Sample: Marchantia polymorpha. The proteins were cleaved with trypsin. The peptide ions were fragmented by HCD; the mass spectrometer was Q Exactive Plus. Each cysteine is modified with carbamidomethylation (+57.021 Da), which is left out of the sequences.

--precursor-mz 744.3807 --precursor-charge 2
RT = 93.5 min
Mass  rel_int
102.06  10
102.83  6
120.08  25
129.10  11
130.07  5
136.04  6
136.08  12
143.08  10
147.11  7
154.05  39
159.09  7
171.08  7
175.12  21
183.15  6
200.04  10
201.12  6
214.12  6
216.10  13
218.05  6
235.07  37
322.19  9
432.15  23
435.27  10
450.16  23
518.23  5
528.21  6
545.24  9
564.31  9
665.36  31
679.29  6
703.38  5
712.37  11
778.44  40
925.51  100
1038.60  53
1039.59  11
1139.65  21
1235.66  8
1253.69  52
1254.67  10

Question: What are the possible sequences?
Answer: SM[Oxidation]NTLFLTELFR
Reliability: very high

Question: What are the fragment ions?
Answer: 925.51 -> y7; 1038.60 -> y8; 1253.69 -> y10; 778.44 -> y6; 235.07 -> b2; 665.36 -> y5; 120.08 -> immonium F; 450.16 -> b4; 432.15 -> b4-18; 1139.65 -> y9; 175.12 -> y1; 216.10 -> internal-NT; 435.27 -> y3; 102.06 -> immonium E; 322.19 -> y2; 545.24 -> b5-18; 564.31 -> y4; 1235.66 -> y10-18; 171.08 -> b2-64

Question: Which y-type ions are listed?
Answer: y1, y2, y3, y4, y5, y6, y7, y8, y9 and y10.

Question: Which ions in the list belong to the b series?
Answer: b2 and b4.

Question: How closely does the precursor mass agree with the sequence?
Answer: The error is -1.4 ppm, given a calculated m/z of 744.3818.

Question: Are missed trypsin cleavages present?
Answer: The peptide contains none.